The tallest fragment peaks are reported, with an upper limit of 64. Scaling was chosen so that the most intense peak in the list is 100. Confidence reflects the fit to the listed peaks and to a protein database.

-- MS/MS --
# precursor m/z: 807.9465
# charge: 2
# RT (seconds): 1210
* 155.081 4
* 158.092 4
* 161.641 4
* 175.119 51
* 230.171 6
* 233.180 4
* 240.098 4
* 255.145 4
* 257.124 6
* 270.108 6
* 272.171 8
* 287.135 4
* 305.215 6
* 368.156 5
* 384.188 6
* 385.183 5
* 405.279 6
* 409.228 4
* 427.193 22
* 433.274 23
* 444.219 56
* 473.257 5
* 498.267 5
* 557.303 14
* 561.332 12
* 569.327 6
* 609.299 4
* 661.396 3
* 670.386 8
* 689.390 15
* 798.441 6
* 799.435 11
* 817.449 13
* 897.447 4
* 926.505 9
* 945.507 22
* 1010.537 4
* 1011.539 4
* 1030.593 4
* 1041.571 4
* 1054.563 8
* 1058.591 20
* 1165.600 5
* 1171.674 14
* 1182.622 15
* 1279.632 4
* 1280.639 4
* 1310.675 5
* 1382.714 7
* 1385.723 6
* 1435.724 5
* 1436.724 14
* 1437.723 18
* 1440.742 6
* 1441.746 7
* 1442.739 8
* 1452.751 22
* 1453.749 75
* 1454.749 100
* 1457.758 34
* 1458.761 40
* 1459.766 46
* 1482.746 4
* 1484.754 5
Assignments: 175.119 (y(1)), 444.219 (y(4)), 557.303 (y(5)), 670.386 (y(6)), 798.441 (y(7)), 926.505 (y(8)), 1054.563 (y(9)), 1182.622 (y(10)), 433.274 (b(1)), 561.332 (b(2)), 689.390 (b(3)), 817.449 (b(4)), 945.507 (b(5)), 1058.591 (b(6)), 1171.674 (b(7)), 158.092 (y(1)-NH3), 427.193 (y(4)-NH3), 1165.600 (y(10)-NH3), 1041.571 (b(6)-NH3), 405.279 (a(1)), 661.396 (a(3)), 1030.593 (a(6)), 799.435 (precursor-NH3^2), 270.108 (internal PGD), 385.183 (internal QQQ), 498.267 (internal QQQL), 305.215 (cleaved tag)
ID: (tmtpro)-QQQQQLLPGDR (0.99)
Mods: a TMTpro tag on the N-terminus
Formula: C62[13C]7H116N20[15N]2O22
Calculated monoisotopic mass: 1613.8810 Da
Error: -1.6 ppm
Share of listed intensity explained: 43%
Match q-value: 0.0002
Species: Homo sapiens
Measured neutral mass: 1613.878 Da
Residues the ladder does not order: P8-D10

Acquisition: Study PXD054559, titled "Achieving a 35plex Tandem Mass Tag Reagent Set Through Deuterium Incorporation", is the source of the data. Source organism: Homo sapiens. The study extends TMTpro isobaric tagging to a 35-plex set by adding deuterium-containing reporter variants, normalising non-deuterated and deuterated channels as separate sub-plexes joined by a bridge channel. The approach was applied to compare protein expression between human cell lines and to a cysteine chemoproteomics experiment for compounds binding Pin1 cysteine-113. Conditions of this sample: material: cells. Protease used: trypsin. Spectra were acquired by HCD fragmentation.